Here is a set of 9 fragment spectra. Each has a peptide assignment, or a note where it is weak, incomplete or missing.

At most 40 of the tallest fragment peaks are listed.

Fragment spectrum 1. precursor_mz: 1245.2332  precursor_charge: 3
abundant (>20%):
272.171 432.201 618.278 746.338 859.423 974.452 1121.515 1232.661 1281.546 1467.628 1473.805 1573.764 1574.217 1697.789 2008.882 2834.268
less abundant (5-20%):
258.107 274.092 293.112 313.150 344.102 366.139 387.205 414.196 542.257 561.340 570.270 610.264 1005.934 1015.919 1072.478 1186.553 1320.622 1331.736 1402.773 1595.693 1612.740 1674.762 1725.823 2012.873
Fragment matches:
272.171	y2+ +PR
432.201	y3+ +C[Carbamidomethyl]
618.278	y4+ +W
746.338	y5+ +Q
859.423	y6+ +I
974.452	y7+ +D
1121.515	y8+ +F
1281.546	y9+ +C[Carbamidomethyl]
1467.628	y10+ +W
1595.693	y11+ +Q
2008.882	y15+
2834.268	y22+
387.205	b3+ +ILC[Carbamidomethyl]
1320.622	b12+
1612.740	b14+ +YE
1725.823	b15+ +L
570.270	b5-H2O+
293.112	internal YE
313.150	internal PNT
414.196	internal PTNT
542.257	internal PTNTQ
Top hit: ILC[Carbamidomethyl]SNPNTGEVLYELPTNTQWC[Carbamidomethyl]FDIQWC[Carbamidomethyl]PR plus a sodium ion in place of a proton (+21.982 Da), site not determined - 0.90

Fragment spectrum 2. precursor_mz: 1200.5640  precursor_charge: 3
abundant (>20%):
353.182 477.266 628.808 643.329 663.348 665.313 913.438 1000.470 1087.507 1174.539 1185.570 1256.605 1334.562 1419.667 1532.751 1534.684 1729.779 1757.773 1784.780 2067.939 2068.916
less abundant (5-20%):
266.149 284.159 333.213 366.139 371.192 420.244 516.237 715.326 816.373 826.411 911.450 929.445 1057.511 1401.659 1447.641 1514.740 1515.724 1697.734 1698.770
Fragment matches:
333.213	y3+ +SVK
420.244	y4+ +S
477.266	y5+ +G
663.348	y6+ +W
826.411	y7+ +Y
913.438	y8+ +S
1000.470	y9+ +S
1087.507	y10+ +S
1174.539	y11+ +S
1334.562	y12+ +C[Carbamidomethyl]
1447.641	y13+ +I
1534.684	y14+ +S
1697.734	y15+ +Y
1784.780	y16+ +S
2067.939	y19+ +PSV
516.237	b5+
715.326	b7+ +AQ
816.373	b8+ +T
929.445	b9+ +L
1057.511	b10+ +Q
1185.570	b11+ +Q
1256.605	b12+ +A
1419.667	b13+ +Y
1532.751	b14+ +L
911.450	b9-H2O+
1401.659	b13-H2O+
1514.740	b14-H2O+
1515.724	b14-NH3+
266.149	internal PSV-H2O
284.159	internal PSV
371.192	internal GELA
Top hit: TN[Deamidated]GELAQTLQQAYLPSVSYSIC[Carbamidomethyl]SSSSYWGSSVK - 0.90

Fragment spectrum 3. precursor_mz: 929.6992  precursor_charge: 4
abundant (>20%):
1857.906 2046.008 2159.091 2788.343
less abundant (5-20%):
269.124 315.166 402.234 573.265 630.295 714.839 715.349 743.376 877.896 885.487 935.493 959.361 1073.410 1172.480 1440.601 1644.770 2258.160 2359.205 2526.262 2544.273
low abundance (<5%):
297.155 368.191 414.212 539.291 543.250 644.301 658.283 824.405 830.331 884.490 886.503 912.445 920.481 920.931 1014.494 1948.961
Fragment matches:
402.234	y4+
539.291	y5+ +H
935.493	y9+
1948.961	y18+
2046.008	y19+ +P
2159.091	y20+ +I
2258.160	y21+ +V
2359.205	y22+ +T
2544.273	y24+ +GQ
414.212	b3+ +[Carbamidomethyl]-VAW
543.250	b4+ +E
658.283	b5+ +D
830.331	b7+ +GD
959.361	b8+ +E
1073.410	b9+ +N
1172.480	b10+ +V
1014.494	y19-H2O++
2526.262	y24-H2O+
1440.601	b13-H2O+
297.155	internal PAQ
Top hit: [Carbamidomethyl]-VAWEDGDENVGQTVIPAQEEEGIEKPAEVHPTGK - 0.40

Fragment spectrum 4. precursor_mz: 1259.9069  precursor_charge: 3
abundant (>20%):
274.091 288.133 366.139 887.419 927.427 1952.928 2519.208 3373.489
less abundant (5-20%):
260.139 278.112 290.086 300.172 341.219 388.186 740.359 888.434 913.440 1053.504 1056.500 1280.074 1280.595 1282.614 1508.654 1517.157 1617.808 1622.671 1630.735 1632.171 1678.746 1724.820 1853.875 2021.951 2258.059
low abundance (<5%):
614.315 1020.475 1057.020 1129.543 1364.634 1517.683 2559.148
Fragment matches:
740.359	b6+
887.419	b7+ +F
1724.820	b15+
1853.875	b16+ +E
927.427	b16++
1952.928	b17+ +V
1020.475	b18++ +S
2258.059	b20+ +AF
1129.543	b20++
2559.148	b23+ +GED
1280.074	b23++
1630.735	b30++
3373.489	b31+ +L
1053.504	b9-H2O+
2021.951	b18-H2O+
1678.746	b31-NH3++
260.139	internal WT-CO
288.133	internal WT
300.172	internal LW
Top hit: NLHTHHFPSPLSNNQEVSAFGEDGEGDDLDLWTV - 0.90

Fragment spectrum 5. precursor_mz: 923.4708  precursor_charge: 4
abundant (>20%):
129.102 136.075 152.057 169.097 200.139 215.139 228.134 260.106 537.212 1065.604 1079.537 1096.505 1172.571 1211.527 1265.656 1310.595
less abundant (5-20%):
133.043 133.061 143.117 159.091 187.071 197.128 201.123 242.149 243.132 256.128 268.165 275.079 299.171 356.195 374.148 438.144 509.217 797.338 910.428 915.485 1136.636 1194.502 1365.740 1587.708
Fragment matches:
1065.604	y9+
1136.636	y10+ +A
1365.740	y13+ +GAT
1079.537	y30+++
228.134	b2+ +[Carbamidomethyl]-VA
299.171	b3+ +A
356.195	b4+ +G
129.102	a1+
200.139	a2+
133.043	imm. C(cam)
Top hit: [Carbamidomethyl]-VAAGVLC[Carbamidomethyl]ELAQDKEAAEAIEAEGATAPLTELLHSR - 0.25

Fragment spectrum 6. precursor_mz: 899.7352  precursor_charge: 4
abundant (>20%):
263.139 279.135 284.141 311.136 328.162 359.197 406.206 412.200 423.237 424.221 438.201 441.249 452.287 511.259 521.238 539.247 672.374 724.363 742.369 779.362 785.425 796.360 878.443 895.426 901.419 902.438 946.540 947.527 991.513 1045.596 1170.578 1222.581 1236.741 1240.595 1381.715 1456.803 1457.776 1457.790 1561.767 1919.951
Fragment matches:
359.197	y4+
796.360	y8+
895.426	y9+ +V
1381.715	y13+
1919.951	y18+
328.162	b3+ +QAQ
441.249	b4+ +I
1457.790	b27++
311.136	b3-NH3+
423.237	b4-H2O+
424.221	b4-NH3+
438.201	internal PPNE
452.287	internal QIPL
539.247	internal PPNET
Top hit: QAQIPLAAVIKPFADIPPNETPLYLVNHGESGPV - 0.60

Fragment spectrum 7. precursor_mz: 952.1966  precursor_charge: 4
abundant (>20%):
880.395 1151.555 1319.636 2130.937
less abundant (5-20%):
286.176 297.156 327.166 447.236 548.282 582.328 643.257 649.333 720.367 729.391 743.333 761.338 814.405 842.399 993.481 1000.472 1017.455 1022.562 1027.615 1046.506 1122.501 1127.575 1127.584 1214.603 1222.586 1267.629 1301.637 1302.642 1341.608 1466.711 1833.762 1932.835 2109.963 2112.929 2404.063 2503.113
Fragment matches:
447.236	y4+
548.282	y5+ +T
649.333	y6+ +T
720.367	y7+ +A
880.395	y8+ +C[Carbamidomethyl]
993.481	y9+ +L
1151.555	y11+ +GT
1222.586	y12+ +A
1319.636	y13+ +P
1466.711	y14+ +F
1833.762	y17+ +DDD[Cation:Na]
1932.835	y18+ +V
1017.455	y19++ +T
2130.937	y20+ +P
1122.501	y21++ +L
2404.063	y22+ +C[Carbamidomethyl]
2503.113	y23+ +V
286.176	b3+ +LAT
582.328	b6+ +PAQ
729.391	b7+ +F
1046.506	b10+ +SET
1301.637	y13-H2O+
2112.929	y20-H2O+
1127.575	b11-H2O+
1214.603	b12-H2O+
297.156	internal PAQ
327.166	internal PAGT
1302.642	y13-H2O+ 13C
Top hit: LATPAQFSETVSAVC[Carbamidomethyl]LPTVDDDFPAGTLC[Carbamidomethyl]ATTGWGK with a sodium ion in place of a proton (+21.982 Da); the site is not settled - 0.90

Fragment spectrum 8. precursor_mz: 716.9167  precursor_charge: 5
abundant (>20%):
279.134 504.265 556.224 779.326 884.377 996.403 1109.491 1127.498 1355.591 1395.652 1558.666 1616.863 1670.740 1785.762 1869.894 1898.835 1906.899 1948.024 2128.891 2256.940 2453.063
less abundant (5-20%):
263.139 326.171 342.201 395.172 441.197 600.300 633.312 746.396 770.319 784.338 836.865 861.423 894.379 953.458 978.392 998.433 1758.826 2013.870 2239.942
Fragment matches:
504.265	y4+
633.312	y5+ +E
746.396	y6+ +L
861.423	y7+ +D
1355.591	y11+
779.326	y13++ +SD
1670.740	y14+ +L
1785.762	y15+ +D
1898.835	y16+ +I
2013.870	y17+ +D
2128.891	y18+ +D
1127.498	b10+
784.338	b14++
770.319	y13-H2O++
884.377	y15-H2O++
998.433	y17-H2O++
2239.942	y19-H2O+
395.172	b3-H2O+
996.403	b9-H2O+
1109.491	b10-H2O+
326.171	internal PVE
342.201	internal IDL
441.197	internal PVED
556.224	internal PVEDD
Top hit: EPWDGKDGELPVEDDIDLSDVELDDLEKDEL, carrying a calcium ion in place of two protons (+37.947 Da) at an undetermined site - 0.40

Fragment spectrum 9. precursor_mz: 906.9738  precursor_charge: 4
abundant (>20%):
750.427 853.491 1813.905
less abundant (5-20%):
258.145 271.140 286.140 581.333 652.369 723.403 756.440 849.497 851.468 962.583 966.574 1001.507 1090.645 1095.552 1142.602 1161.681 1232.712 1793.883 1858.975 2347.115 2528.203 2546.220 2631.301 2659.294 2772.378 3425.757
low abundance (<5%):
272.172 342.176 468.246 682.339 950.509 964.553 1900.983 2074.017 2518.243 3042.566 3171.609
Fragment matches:
756.440	y7+
853.491	y8+ +P
966.574	y9+ +L
3042.566	y31+
3425.757	y35+
271.140	b3+ +AQA
342.176	b4+ +A
2546.220	b27+
2659.294	b28+ +L
2772.378	b29+ +L
2528.203	b27-H2O+
2518.243	a27+
2631.301	a28+
258.145	internal AVS
Top hit: AQAALQAVSAVQSGNLSLPGATANEGTLLPGQSPVLR with a potassium ion in place of a proton (+37.956 Da) (unlocalised) - 0.40

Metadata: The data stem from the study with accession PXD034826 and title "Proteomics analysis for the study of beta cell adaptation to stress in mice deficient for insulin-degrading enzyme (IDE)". Sample: Mus musculus. Proteins were digested with trypsin. The mass spectrometer was timsTOF. The peak lists were processed by MaxQuant, which moves fragments of known charge to their 1+ m/z.